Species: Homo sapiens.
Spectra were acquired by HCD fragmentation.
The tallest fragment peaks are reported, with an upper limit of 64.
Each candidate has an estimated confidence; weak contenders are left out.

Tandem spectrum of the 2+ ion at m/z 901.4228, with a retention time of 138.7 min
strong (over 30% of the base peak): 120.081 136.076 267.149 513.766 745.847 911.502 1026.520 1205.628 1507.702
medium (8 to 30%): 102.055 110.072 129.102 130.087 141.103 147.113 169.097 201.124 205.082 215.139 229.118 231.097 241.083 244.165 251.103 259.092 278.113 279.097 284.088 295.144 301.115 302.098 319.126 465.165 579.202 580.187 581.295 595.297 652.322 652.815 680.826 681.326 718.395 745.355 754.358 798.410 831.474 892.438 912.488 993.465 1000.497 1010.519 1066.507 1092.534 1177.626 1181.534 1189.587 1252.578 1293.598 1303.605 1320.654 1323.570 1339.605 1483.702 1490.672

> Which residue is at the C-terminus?
Glutamate, i.e. E.

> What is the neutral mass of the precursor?
By the relation M = (m/z − 1.00728) × 2, M is 1800.831 Da.

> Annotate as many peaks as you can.
ion	m/z
imm. E	102.055
imm. F	120.081
imm. Y	136.076
int(PA-CO)	141.103
int(PA)	169.097
int(TV)	201.124
y_2	205.082
int(ID)	229.118
int(DY-CO)	251.103
a_2	267.149
int(YN)	278.113
int(DY)	279.097
b_2	295.144
y_3-H2O	301.115
y_3-NH3	302.098
y_3	319.126
y_4-NH3	465.165
y_5-H2O	579.202
y_5-NH3	580.187
b_12-NH3++	652.322
y_14-H2O++	745.355
y_14-NH3++	745.847
y_14++	754.358
b_8	892.438
b_9	993.465
y_9	1066.507
b_10	1092.534
a_11	1177.626
y_10	1181.534
b_11	1205.628
y_11	1252.578
b_12	1320.654
y_12	1339.605
b_13	1483.702
y_14-NH3	1490.672
y_14	1507.702

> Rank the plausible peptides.
FFPASADRTVIDYNGE
Confidence: almost certain

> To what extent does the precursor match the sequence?
The deviation from the calculated m/z of 901.4232 is -0.5 ppm.

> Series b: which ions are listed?
b2, b8, b9, b10, b11, b12 and b13.

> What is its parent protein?
Protein disulfide-isomerase (P4HB, P07237), residues 445 to 460.